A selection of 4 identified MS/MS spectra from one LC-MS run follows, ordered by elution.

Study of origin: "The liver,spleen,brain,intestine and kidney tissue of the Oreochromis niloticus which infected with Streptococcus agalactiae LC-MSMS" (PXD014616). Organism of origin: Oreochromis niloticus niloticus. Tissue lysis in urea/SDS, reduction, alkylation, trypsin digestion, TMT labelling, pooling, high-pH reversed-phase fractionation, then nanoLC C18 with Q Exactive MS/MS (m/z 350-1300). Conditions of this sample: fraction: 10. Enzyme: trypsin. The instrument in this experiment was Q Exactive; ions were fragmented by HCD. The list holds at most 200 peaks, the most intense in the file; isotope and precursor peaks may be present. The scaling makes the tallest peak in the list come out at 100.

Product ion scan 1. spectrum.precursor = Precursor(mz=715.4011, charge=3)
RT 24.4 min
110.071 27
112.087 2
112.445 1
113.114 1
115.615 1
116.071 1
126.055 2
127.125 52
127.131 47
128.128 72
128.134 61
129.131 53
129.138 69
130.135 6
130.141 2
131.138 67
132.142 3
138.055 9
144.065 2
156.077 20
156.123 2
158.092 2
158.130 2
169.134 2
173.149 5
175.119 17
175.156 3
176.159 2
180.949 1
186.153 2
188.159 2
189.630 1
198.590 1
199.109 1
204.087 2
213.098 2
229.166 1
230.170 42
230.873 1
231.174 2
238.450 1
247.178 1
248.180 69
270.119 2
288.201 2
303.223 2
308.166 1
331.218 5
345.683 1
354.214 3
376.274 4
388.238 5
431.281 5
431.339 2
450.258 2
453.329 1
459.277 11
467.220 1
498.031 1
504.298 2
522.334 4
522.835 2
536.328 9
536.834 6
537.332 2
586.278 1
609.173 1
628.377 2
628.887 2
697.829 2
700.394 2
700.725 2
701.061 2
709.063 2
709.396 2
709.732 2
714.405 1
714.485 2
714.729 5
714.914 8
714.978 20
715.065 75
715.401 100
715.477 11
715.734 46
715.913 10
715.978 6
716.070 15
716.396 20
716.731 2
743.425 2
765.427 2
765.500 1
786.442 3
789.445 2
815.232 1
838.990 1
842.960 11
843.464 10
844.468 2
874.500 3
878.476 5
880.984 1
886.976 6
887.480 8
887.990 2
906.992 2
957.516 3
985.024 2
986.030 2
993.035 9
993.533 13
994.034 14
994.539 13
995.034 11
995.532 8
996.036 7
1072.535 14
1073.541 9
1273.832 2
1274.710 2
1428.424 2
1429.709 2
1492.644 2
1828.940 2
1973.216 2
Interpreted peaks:
175.12 → y1
1072.54 → y12
842.96 → y16(2+)
878.48 → y17(2+)
906.99 → y18(2+)
331.22 → b1
388.24 → b2
459.28 → b3
536.33 → b7(2+)
628.38 → b9(2+)
786.44 → b13(2+)
886.98 → b16(2+)
985.02 → b18(2+)
158.09 → y1-NH3
354.21 → y3-NH3
303.22 → a1
431.28 → a3
709.06 → precursor-H2O(3+)
715.07 → precursor(3+)
112.09 → Imm-R-NH3
230.17 → intact tag
127.13 → reporter ion
127.13 → reporter ion
128.13 → reporter ion
128.13 → reporter ion
129.13 → reporter ion
129.14 → reporter ion
130.14 → reporter ion
130.14 → reporter ion
131.14 → reporter ion
132.14 → reporter ion isotope
231.17 → intact tag isotope
536.83 → b7(2+) isotope
537.33 → b7(2+) 2nd isotope
709.40 → precursor-H2O(3+) isotope
709.73 → precursor-H2O(3+) 2nd isotope
715.40 → precursor(3+) isotope
715.73 → precursor(3+) 2nd isotope
716.07 → precursor(3+) 3rd isotope
843.46 → y16(2+) isotope
887.48 → b16(2+) isotope
887.99 → b16(2+) 2nd isotope
1073.54 → y12 isotope
Top candidate: (+229.16)-TGAPGTK(+229.16)PSTGASSGGPVR isolated at M+1 - 0.90
Elemental formula: C85[13C]8H157N25[15N]2O30; Bonds covered: 8 of 18; From protein: Calpain 7 (CAPN7, I3JI04); Residues whose order the peaks leave open: P4-K7, P8-S9, T10-S13, S14-G16, P17-V18

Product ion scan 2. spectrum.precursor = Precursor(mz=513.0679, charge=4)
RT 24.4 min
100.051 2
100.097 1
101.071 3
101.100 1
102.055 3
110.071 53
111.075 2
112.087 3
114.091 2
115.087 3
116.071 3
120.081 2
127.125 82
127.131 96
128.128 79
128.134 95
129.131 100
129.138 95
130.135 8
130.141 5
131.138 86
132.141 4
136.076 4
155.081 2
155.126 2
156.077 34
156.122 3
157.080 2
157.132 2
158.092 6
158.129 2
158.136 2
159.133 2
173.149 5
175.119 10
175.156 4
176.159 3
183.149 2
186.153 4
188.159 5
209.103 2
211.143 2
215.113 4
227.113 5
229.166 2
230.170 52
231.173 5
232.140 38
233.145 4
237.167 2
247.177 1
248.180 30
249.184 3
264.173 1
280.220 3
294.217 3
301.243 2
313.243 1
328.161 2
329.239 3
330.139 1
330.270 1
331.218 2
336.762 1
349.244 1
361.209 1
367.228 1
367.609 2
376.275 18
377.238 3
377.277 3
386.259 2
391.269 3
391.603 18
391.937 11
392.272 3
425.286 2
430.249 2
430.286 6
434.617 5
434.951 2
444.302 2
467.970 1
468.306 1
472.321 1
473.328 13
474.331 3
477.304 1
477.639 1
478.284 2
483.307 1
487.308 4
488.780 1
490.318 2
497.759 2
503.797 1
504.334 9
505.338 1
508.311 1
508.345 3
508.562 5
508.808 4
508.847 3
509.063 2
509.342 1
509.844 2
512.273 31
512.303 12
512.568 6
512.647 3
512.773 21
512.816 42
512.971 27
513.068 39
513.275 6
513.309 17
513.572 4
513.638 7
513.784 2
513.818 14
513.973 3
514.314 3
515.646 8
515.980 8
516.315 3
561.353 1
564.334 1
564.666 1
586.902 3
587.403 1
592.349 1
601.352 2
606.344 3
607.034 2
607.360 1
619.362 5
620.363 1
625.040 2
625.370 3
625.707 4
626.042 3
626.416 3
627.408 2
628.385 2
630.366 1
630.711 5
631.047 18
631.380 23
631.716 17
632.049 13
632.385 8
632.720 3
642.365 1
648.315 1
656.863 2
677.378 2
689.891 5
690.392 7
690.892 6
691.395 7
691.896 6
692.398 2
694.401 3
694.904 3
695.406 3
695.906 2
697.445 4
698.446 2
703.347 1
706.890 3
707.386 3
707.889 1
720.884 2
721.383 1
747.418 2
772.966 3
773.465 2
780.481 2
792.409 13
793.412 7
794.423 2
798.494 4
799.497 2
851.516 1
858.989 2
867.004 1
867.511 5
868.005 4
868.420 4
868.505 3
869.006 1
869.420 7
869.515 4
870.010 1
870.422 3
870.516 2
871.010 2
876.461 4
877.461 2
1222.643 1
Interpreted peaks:
376.28 → y1
504.33 → y2
619.36 → y3
747.42 → y4
876.46 → y5
294.22 → b1(2+)
586.90 → b4(2+)
391.60 → b4(3+)
434.62 → b5(3+)
477.30 → b6(3+)
772.97 → b7(2+)
515.65 → b7(3+)
487.31 → y2-NH3
601.35 → y3-H2O
508.31 → precursor-H2O(4+)
508.56 → precursor-NH3(4+)
512.82 → precursor(4+)
101.07 → Imm-Q
102.06 → Imm-E
230.17 → intact tag
127.13 → reporter ion
127.13 → reporter ion
128.13 → reporter ion
128.13 → reporter ion
129.13 → reporter ion
129.14 → reporter ion
130.14 → reporter ion
130.14 → reporter ion
131.14 → reporter ion
132.14 → reporter ion isotope
231.17 → intact tag isotope
377.28 → y1 isotope
391.94 → b4(3+) isotope
392.27 → b4(3+) 2nd isotope
434.95 → b5(3+) isotope
477.64 → b6(3+) isotope
505.34 → y2 isotope
513.07 → precursor(4+) isotope
515.98 → b7(3+) isotope
516.32 → b7(3+) 2nd isotope
587.40 → b4(2+) isotope
620.36 → y3 isotope
773.47 → b7(2+) isotope
877.46 → y5 isotope
Top candidate: (+229.16)-K(+229.16)IK(+229.16)DEQDQK(+229.16) isolated at M+1 - 0.99
Elemental formula: C79[13C]16H162N18[15N]4O26; Bonds covered: 6 of 8; From protein: Pro-interleukin-16 (il16, I3KCU3); Residues whose order the peaks leave open: I2-D4

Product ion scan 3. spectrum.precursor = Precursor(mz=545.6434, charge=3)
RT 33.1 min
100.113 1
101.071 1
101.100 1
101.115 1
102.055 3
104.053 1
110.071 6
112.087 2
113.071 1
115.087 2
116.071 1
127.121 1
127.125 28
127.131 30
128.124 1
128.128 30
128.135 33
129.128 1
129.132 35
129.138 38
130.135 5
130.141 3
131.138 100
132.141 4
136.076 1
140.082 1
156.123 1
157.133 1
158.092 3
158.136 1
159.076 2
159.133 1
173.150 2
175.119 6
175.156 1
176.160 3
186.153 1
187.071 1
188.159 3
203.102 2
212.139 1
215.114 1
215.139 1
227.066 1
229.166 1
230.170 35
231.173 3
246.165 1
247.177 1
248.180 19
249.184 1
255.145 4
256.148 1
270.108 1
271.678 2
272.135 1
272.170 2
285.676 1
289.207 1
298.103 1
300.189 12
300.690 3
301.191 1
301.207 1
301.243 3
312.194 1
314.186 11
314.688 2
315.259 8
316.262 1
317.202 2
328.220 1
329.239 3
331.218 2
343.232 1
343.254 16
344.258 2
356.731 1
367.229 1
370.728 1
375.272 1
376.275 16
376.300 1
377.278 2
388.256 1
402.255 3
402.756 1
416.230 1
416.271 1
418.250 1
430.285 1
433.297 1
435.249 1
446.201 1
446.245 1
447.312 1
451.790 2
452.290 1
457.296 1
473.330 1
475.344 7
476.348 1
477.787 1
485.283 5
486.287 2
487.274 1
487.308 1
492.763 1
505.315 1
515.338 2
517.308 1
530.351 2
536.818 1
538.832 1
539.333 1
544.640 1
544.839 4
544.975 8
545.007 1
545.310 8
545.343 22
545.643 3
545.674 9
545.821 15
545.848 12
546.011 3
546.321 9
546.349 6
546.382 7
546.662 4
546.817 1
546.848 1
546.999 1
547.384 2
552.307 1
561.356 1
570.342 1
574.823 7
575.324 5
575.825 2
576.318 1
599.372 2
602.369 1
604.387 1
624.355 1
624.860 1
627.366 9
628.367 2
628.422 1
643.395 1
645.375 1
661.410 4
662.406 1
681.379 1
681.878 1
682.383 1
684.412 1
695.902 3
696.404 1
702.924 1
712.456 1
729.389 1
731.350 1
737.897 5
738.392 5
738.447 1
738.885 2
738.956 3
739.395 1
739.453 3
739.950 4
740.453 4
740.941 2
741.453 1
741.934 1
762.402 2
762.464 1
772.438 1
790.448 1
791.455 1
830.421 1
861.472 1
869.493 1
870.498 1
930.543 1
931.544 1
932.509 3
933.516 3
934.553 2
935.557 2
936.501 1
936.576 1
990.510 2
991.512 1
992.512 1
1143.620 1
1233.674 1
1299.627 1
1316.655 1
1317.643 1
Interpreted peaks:
175.12 → y1
272.17 → y2
485.28 → y4
731.35 → y6
830.42 → y7
317.20 → b1
402.26 → b3(2+)
451.79 → b4(2+)
517.31 → b5(2+)
574.82 → b6(2+)
624.36 → b7(2+)
681.38 → b8(2+)
158.09 → y1-NH3
255.15 → y2-NH3
289.21 → a1
544.98 → precursor(3+)
102.06 → Imm-E
104.05 → Imm-M
112.09 → Imm-R-NH3
230.17 → intact tag
127.12 → reporter ion
127.13 → reporter ion
127.13 → reporter ion
128.12 → reporter ion
128.13 → reporter ion
128.14 → reporter ion
129.13 → reporter ion
129.13 → reporter ion
129.14 → reporter ion
130.14 → reporter ion
130.14 → reporter ion
131.14 → reporter ion
132.14 → reporter ion isotope
231.17 → intact tag isotope
256.15 → y2-NH3 isotope
402.76 → b3(2+) isotope
452.29 → b4(2+) isotope
486.29 → y4 isotope
545.31 → precursor(3+) isotope
545.64 → precursor(3+) 2nd isotope
575.32 → b6(2+) isotope
575.83 → b6(2+) 2nd isotope
624.86 → b7(2+) isotope
681.88 → b8(2+) isotope
682.38 → b8(2+) 2nd isotope
Top candidate: (+229.16)-SK(+229.16)EVMDVNPR isolated at M+2 - 0.90
Elemental formula: C64[13C]8H123N17[15N]2O21S; Bonds covered: 8 of 9; Residues whose order the peaks leave open: K2-E3

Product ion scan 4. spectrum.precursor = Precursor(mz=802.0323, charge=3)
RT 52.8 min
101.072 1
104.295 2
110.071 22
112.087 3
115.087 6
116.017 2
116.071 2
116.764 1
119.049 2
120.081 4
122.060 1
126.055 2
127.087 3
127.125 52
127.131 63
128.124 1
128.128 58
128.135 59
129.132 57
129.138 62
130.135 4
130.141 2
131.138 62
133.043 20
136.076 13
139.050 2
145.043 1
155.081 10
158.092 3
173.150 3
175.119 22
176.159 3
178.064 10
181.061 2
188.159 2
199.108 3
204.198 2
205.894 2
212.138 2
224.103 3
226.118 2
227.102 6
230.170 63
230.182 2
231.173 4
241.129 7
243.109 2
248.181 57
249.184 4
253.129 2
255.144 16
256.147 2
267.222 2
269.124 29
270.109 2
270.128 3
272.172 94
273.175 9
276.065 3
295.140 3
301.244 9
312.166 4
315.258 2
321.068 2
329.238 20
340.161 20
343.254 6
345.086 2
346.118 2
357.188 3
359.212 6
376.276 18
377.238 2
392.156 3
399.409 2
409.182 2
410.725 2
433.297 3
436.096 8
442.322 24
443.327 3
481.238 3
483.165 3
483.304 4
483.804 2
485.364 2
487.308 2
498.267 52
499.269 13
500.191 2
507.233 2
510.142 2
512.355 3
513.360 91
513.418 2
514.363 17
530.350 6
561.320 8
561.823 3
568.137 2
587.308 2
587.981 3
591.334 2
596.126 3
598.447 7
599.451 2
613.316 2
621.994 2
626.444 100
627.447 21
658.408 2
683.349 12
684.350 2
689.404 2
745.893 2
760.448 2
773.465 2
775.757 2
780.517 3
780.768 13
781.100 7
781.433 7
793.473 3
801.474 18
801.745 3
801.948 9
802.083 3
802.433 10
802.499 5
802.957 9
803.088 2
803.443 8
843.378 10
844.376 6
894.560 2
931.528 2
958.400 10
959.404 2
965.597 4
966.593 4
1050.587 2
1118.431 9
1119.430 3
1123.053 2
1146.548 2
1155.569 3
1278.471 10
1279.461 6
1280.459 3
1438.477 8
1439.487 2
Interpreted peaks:
175.12 → y1
272.17 → y2
498.27 → y4
683.35 → y6
843.38 → y7
958.40 → y8
1118.43 → y9
1278.47 → y10
329.24 → b1
442.32 → b2
513.36 → b3
626.44 → b4
780.52 → b6
894.56 → b7
965.60 → b8
158.09 → y1-NH3
255.14 → y2-NH3
481.24 → y4-NH3
301.24 → a1
485.36 → a3
598.45 → a4
127.09 → int PG-CO
155.08 → int PG
199.11 → int PE-CO
226.12 → int QP
227.10 → int PE
243.11 → int GNA
269.12 → int PGN
276.07 → int C(+57.02)D
321.07 → int C(+57.02)C(+57.02)
340.16 → int PGNA
346.12 → int NAC(+57.02)
436.10 → int C(+57.02)C(+57.02)D
500.19 → int PGNAC(+57.02)
596.13 → int C(+57.02)C(+57.02)C(+57.02)D
101.07 → Imm-Q
112.09 → Imm-R-NH3
133.04 → Imm-C(cam)
230.17 → intact tag
127.13 → reporter ion
127.13 → reporter ion
128.12 → reporter ion
128.13 → reporter ion
128.14 → reporter ion
129.13 → reporter ion
129.14 → reporter ion
130.14 → reporter ion
130.14 → reporter ion
131.14 → reporter ion
231.17 → intact tag isotope
256.15 → y2-NH3 isotope
270.13 → int PGN isotope
273.18 → y2 isotope
443.33 → b2 isotope
499.27 → y4 isotope
514.36 → b3 isotope
599.45 → a4 isotope
627.45 → b4 isotope
684.35 → y6 isotope
844.38 → y7 isotope
959.40 → y8 isotope
966.59 → b8 isotope
1119.43 → y9 isotope
Top candidate: (+229.16)-VLAIPGNAC(+57.02)C(+57.02)C(+57.02)DC(+57.02)GQPEPR isolated at M+1 - 0.99
Elemental formula: C94[13C]4H160N29[15N]O32S4; Bonds covered: 15 of 18; From protein: Arf-GAP with coiled-coil, ANK repeat and PH domain-containing protein (ACAP2, A0A669DKH3); Residues whose order the peaks leave open: P5-G6, G14-Q15, P16-E17